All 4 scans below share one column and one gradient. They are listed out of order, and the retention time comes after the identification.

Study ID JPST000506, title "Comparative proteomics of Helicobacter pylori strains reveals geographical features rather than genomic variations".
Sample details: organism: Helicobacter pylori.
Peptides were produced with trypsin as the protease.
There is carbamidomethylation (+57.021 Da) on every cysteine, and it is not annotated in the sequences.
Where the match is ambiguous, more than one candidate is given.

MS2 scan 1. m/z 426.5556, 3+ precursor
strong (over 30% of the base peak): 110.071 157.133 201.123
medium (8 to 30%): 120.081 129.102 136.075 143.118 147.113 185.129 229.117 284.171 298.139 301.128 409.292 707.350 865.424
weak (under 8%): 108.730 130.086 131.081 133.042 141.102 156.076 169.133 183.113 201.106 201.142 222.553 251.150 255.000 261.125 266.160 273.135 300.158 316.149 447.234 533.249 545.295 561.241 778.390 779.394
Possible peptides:
#1 ALDLSAPYYHK (0.99)
Interpreted peaks: 110.07: immonium H, 129.10: y1-H2O, 130.09: y1-NH3, 136.08: immonium Y, 147.11: y1, 157.13: a2, 183.11: LS-H2O internal, 185.13: b2, 201.12: LS internal, 229.12: LD internal, 261.13: PY internal, 266.16: y2-H2O, 273.14: YH-CO internal, 284.17: y2, 298.14: DLS-H2O internal, 300.16: b3, 301.13: YH internal, 316.15: DLS internal, 447.23: y3, 561.24: PYYH internal, 707.35: y5, 778.39: y6, 865.42: y7
tR = 17.6 min

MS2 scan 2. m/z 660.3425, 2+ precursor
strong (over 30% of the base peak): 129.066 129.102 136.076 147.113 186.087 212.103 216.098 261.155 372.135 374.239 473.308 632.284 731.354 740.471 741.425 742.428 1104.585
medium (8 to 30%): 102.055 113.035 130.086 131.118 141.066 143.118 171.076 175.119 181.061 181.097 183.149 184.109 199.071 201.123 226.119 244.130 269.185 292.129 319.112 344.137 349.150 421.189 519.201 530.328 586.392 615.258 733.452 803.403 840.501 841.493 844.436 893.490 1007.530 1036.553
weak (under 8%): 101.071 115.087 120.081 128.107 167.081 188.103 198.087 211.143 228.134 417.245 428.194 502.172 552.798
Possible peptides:
#1 TNPNCFLVINK (0.99)
Interpreted peaks: 120.08: immonium F, 129.10: y1-H2O, 130.09: y1-NH3, 147.11: y1, 188.10: a2, 198.09: b2-H2O, 199.07: b2-NH3, 216.10: b2, 244.13: y2-NH3, 261.16: y2, 372.14: PNC internal, 374.24: y3, 421.19: CFL internal, 473.31: y4, 519.20: PNCF internal, 552.80: y9^2, 586.39: y5, 632.28: PNCFL internal, 731.35: PNCFLV internal, 893.49: y7, 1007.53: y8, 1104.59: y9
tR = 42.4 min

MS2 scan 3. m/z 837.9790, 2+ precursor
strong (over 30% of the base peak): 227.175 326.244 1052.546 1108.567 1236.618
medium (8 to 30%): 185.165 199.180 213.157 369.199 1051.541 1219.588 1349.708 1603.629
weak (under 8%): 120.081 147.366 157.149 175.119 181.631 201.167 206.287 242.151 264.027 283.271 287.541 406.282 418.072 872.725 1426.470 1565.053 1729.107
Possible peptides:
#1 ILVIQGPNLNMLGHR (0.99)
Interpreted peaks: 175.12: y1, 199.18: a2, 227.18: b2, 242.15: IQ internal, 326.24: b3, 369.20: y3, 1051.54: y9, 1052.55: y9 M+1, 1108.57: y10, 1219.59: y11-NH3, 1236.62: y11, 1349.71: y12
tR = 116.7 min

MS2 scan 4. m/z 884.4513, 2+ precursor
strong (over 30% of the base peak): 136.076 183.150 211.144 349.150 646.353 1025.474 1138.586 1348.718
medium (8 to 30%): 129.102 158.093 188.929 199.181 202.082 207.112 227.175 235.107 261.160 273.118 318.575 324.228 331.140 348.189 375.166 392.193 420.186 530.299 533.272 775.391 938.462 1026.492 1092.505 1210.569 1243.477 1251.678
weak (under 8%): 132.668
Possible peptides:
#1 FSNAPILSYELNASNK (0.99)
Interpreted peaks: 129.10: y1-H2O, 136.08: immonium Y, 183.15: PI-CO internal, 199.18: IL-CO internal, 202.08: SN internal, 207.11: a2, 211.14: PI internal, 227.18: IL internal, 235.11: b2, 261.16: y2, 273.12: SNA internal, 324.23: PIL internal, 331.14: b3-H2O, 348.19: y3, 349.15: b3, 392.19: a4, 420.19: b4, 533.27: y5, 646.35: y6, 775.39: y7, 938.46: y8, 1025.47: y9, 1138.59: y10, 1251.68: y11, 1348.72: y12
tR = 99.8 min